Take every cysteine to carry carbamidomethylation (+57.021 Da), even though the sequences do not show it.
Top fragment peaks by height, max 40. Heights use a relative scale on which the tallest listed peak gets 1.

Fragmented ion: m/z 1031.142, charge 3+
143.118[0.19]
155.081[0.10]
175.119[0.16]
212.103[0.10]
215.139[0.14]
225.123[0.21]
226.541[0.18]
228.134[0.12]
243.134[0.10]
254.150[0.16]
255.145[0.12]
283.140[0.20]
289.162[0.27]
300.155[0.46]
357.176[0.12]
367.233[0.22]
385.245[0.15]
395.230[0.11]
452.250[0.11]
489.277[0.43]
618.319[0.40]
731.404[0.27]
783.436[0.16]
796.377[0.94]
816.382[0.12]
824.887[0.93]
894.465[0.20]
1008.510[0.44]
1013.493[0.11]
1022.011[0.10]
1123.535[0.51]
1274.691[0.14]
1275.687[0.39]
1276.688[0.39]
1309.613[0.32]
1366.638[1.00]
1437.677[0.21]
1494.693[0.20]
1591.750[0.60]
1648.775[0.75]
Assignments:
m/z 175.119: y1
m/z 783.436: y7
Match: SHIGLFEEGIGFMQDGNEMTDPVTPDVR (outside chance, 25%); or EFIMKDGYSFHDSWESLDETYKAHR (outside chance, 5%)

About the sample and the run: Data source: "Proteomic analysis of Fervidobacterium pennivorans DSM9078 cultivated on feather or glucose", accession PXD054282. The biological source of the sample is Fervidobacterium pennivorans DSM 9078. Recorded for this sample: strain: DSM 9078; genome: CP003260. Proteins were proteolysed with trypsin. MS used: Orbitrap Exploris 480.